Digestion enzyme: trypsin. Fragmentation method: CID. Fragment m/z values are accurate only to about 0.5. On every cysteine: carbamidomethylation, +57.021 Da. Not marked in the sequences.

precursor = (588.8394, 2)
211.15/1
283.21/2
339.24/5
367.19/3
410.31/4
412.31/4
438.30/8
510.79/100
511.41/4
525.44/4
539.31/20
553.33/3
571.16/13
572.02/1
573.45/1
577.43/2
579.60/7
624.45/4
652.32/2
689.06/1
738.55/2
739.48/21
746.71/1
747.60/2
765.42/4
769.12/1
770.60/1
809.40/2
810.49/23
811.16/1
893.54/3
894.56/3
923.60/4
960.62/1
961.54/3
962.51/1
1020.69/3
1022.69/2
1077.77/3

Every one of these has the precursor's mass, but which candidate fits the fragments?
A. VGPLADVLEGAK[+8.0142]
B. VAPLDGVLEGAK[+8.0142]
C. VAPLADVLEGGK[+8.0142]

Candidate A. Tally of matched b and y ions: 18 for A, 11 for B and 4 for C.

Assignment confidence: very high, 99%
Annotation: y3 = 283.21, a4 = 339.24, b4 = 367.19, a5 = 410.31, y4 = 412.31, b5 = 438.30, y10(2+) = 510.79, y5 = 525.44, y11(2+) = 539.31, b6 = 553.33, b7 = 652.32, y7 = 739.48, b8 = 765.42, y8 = 810.49, b9 = 894.56, y10 = 1020.69, b11 = 1022.69, y11 = 1077.77